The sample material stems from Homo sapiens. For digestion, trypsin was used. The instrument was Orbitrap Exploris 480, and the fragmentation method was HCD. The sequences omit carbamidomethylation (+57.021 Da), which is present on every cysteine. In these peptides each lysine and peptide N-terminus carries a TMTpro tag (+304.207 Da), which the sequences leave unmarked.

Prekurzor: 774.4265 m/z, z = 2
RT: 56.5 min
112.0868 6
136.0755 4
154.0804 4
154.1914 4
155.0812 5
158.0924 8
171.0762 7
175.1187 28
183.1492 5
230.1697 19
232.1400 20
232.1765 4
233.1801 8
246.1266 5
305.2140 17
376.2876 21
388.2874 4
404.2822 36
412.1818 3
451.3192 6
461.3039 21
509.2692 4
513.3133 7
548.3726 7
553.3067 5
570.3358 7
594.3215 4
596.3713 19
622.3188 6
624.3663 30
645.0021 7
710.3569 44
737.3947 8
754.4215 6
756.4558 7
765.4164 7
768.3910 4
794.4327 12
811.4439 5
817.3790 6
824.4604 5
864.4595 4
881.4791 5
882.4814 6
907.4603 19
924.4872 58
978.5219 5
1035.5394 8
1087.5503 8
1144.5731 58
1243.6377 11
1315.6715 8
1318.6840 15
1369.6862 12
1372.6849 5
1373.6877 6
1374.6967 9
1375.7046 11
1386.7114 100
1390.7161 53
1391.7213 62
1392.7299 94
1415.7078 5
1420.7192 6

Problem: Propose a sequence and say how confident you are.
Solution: VGYP[Oxidation]GPSGPLGAR
Confidence: 90%
Other contenders: none

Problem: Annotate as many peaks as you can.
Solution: {"175.1187": "y1 +R", "513.3133": "y5", "570.3358": "y6 +G", "754.4215": "y8 +PS", "811.4439": "y9 +G", "924.4872": "y10 +P[Oxidation]", "1087.5503": "y11 +Y", "1144.5731": "y12 +G", "404.2822": "b1 +V", "461.3039": "b2 +G", "624.3663": "b3 +Y", "794.4327": "b5 +P[Oxidation]G", "978.5219": "b7 +PS", "1035.5394": "b8 +G", "158.0924": "y1-NH3", "553.3067": "y6-NH3", "737.3947": "y8-NH3", "907.4603": "y10-NH3", "376.2876": "a1", "596.3713": "a3", "765.4164": "prec-H2O++", "412.1818": "internal-P[Oxidation]GPSG", "509.2692": "internal-PSGPLG", "112.0868": "R-NH3 immonium", "136.0755": "Y immonium", "305.2140": "tag ion"}

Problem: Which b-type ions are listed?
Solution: b1, b2, b3, b5, b7 and b8.